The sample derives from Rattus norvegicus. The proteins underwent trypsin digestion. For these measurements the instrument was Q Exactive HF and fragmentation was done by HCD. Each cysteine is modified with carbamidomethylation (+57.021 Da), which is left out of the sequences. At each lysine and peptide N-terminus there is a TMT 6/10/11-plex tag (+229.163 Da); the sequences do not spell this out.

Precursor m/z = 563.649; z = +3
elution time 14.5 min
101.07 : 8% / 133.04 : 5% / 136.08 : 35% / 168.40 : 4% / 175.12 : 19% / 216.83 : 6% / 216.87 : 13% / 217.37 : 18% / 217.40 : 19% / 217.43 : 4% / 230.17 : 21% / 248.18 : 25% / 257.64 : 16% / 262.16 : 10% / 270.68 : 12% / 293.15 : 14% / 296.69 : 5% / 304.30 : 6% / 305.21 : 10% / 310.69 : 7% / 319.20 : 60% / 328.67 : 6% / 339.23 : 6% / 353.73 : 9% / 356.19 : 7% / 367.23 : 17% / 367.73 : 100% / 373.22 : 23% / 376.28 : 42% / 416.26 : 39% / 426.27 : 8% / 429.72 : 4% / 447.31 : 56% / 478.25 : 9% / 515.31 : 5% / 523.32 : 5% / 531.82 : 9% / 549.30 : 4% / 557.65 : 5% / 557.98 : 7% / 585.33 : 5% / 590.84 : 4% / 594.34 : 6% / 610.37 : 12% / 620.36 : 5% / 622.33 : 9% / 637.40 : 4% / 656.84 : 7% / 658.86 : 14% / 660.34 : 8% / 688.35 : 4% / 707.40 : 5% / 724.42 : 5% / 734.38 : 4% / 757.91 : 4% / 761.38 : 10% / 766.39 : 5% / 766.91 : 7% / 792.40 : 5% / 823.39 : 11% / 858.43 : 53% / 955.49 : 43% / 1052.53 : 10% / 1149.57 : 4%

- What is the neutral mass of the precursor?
  The calculation (m/z − 1.00728) × 3 returns 1687.925 Da.

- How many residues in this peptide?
  14 amino acid residues.

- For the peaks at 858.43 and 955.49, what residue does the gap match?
  Subtraction gives 97.06, which matches the residue mass of proline (P) (97.05).

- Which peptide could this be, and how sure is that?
  1. RGPPPPPTASEPTR	secure

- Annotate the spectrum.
  y1	175.12
intact tag	230.17
b3-NH3^2	262.16
b3^2	270.68
b4-NH3^2	310.69
b4^2	319.20
y3-NH3	356.19
b5^2	367.73
y3	373.22
b6^2	416.26
b2-NH3	426.27
y8^2	429.72
y9^2	478.25
b8^2	515.31
b3-NH3	523.32
p-H2O^3	557.65
p-NH3^3	557.98
b10-H2O^2	585.33
b10^2	594.34
b4-NH3	620.36
b4	637.40
b11^2	658.86
y6	660.34
b12^2	707.40
b13^2	757.91
y7	761.38
y8	858.43
y9	955.49
y10	1052.53
y11	1149.57